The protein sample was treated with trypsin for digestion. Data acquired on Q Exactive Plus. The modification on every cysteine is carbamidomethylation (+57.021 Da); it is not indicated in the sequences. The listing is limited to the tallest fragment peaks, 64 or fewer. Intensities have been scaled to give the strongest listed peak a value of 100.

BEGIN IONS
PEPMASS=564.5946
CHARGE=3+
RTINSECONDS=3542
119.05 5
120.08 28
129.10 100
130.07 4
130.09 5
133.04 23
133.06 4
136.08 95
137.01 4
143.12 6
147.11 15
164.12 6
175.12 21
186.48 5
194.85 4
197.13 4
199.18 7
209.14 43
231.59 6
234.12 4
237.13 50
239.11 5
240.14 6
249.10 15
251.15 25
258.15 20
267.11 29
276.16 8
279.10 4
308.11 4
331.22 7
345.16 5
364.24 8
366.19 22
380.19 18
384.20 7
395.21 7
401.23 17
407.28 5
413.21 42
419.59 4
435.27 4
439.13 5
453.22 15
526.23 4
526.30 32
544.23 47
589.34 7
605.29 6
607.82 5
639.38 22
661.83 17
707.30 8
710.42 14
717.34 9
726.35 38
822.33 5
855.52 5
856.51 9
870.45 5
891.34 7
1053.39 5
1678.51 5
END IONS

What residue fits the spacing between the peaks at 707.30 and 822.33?
Taking the difference yields 115.03, in agreement with aspartate (D), residue mass 115.03.

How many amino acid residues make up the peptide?
The peptide has 13 residues.

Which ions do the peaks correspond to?
m/z 147.11: y1 +K
m/z 276.16: y2 +E
m/z 413.21: y3 +H
m/z 526.30: y4 +L
m/z 639.38: y5 +I
m/z 710.42: y6 +A
m/z 870.45: y7 +C
m/z 237.13: b2 +HV
m/z 384.20: b3 +F
m/z 544.23: b4 +C
m/z 707.30: b5 +Y
m/z 822.33: b6 +D
m/z 1053.39: b8 +CA
m/z 129.10: y1-H2O
m/z 130.09: y1-NH3
m/z 258.15: y2-H2O
m/z 130.07: y2-NH3++
m/z 395.21: y3-H2O
m/z 366.19: b3-H2O
m/z 526.23: b4-H2O
m/z 209.14: a2
m/z 239.11: internal HE-CO
m/z 249.10: internal HE-H2O
m/z 251.15: internal LH
m/z 267.11: internal HE
m/z 279.10: internal YD
m/z 308.11: internal FC
m/z 345.16: internal CAI
m/z 364.24: internal ILH
m/z 380.19: internal LHE
m/z 435.27: internal AILH
m/z 439.13: internal CYD
m/z 120.08: immonium F
m/z 133.04: immonium C(cam)
m/z 136.08: immonium Y

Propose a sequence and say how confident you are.
HVFCYDCAILHEK
Certainty: secure

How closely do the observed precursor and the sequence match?
Theoretical m/z 564.5938; mass error +1.4 ppm.